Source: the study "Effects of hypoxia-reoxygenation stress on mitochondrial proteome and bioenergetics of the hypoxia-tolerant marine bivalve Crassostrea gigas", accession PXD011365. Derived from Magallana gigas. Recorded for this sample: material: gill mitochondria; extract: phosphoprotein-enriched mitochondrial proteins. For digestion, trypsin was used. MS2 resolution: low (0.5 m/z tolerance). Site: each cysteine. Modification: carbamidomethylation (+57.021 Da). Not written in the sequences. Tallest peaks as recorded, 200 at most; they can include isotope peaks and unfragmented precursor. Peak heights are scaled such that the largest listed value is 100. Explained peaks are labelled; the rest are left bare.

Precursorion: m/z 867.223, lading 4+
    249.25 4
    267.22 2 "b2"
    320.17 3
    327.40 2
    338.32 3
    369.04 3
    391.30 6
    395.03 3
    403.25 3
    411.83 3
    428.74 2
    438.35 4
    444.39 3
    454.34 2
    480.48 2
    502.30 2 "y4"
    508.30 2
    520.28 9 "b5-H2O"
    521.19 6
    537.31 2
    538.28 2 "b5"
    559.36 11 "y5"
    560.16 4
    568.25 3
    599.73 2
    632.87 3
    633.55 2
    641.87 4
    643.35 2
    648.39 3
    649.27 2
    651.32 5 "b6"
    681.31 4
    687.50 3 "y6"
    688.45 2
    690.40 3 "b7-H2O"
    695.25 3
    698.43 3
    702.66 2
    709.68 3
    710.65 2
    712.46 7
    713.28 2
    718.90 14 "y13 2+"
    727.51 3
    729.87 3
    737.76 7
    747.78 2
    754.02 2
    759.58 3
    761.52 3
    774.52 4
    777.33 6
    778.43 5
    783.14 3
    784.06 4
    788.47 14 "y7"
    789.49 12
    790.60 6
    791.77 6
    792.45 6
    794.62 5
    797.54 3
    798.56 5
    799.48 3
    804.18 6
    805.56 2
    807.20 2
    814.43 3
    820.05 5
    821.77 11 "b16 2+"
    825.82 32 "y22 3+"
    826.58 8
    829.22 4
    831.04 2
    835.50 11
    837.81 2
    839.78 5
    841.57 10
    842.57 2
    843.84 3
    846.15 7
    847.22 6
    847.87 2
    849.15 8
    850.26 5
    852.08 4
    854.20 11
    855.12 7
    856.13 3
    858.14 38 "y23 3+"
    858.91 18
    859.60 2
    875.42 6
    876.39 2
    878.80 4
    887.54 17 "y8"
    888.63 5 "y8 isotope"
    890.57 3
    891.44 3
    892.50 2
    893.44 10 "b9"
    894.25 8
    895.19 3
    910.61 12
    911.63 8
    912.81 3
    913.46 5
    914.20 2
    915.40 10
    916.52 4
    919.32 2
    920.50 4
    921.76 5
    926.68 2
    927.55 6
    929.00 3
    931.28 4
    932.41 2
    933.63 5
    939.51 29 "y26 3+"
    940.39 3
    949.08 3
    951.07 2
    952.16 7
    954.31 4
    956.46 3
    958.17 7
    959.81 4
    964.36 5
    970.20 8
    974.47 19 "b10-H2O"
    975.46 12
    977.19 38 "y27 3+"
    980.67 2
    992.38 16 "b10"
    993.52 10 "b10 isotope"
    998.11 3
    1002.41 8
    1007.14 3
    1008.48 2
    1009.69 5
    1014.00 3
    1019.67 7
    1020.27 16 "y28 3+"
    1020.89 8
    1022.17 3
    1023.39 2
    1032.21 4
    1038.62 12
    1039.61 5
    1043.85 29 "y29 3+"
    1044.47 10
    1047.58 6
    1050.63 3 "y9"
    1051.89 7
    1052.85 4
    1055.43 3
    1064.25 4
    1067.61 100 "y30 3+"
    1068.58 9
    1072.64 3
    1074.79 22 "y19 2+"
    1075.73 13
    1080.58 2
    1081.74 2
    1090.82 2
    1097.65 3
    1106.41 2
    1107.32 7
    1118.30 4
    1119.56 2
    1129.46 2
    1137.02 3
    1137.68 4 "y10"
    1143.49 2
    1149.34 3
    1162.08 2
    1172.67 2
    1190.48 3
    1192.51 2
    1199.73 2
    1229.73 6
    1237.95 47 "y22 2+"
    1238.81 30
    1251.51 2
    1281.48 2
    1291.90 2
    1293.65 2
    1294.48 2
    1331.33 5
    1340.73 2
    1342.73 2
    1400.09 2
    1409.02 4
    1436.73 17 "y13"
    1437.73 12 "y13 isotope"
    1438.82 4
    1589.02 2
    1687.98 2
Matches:
#1 EHAAELGNAVPTKPILFLKPTTSYVTQGQNIK (prob. 99%)
Mods: none | Elemental formula: C157H253N41O47 | Matched intensity: 42% | Measured neutral mass: 3464.863 Da